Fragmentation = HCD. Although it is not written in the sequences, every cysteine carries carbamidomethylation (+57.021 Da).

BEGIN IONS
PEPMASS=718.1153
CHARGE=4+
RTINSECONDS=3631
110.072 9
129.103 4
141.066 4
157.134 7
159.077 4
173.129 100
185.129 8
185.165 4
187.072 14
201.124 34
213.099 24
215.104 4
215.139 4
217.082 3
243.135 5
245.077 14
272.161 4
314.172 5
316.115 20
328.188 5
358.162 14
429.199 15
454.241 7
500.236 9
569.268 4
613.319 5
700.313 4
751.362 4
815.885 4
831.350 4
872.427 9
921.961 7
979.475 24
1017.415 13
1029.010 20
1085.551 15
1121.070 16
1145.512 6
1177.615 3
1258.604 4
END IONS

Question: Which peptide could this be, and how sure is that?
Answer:
- SLADELALVDVLEDKLKGEMMDLQHG	high

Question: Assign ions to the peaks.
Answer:
110.07 → Imm-H
157.13 → internal LA-CO
159.08 → internal AD-CO
173.13 → a(2)
185.13 → internal LA
187.07 → internal AD
201.12 → b(2)
213.10 → y(2)
215.10 → internal VD
215.14 → internal EL-CO
217.08 → internal DE-CO
243.14 → internal EL
245.08 → internal DE
272.16 → b(3)
314.17 → internal ELA
316.12 → internal ADE
328.19 → internal LVD
358.16 → internal DEL
429.20 → internal LADE
454.24 → y(4)
569.27 → y(5)
700.31 → y(6)
751.36 → y(13)++
815.89 → y(14)++
831.35 → y(7)
872.43 → y(15)++
921.96 → y(16)++
979.48 → y(17)++
1017.42 → y(9)
1029.01 → y(18)++
1121.07 → y(20)++
1145.51 → y(10)
1177.62 → y(21)++
1258.60 → y(11)

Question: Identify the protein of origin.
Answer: L-lactate dehydrogenase B chain (LDHB, P07195), residues 44 to 69.

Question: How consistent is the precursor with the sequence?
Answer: The calculated m/z comes out at 718.1135, for an error of +2.5 ppm.

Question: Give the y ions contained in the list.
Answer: y2, y4, y5, y6, y7, y9, y10, y11, y13, y14, y15, y16, y17, y18, y20 and y21.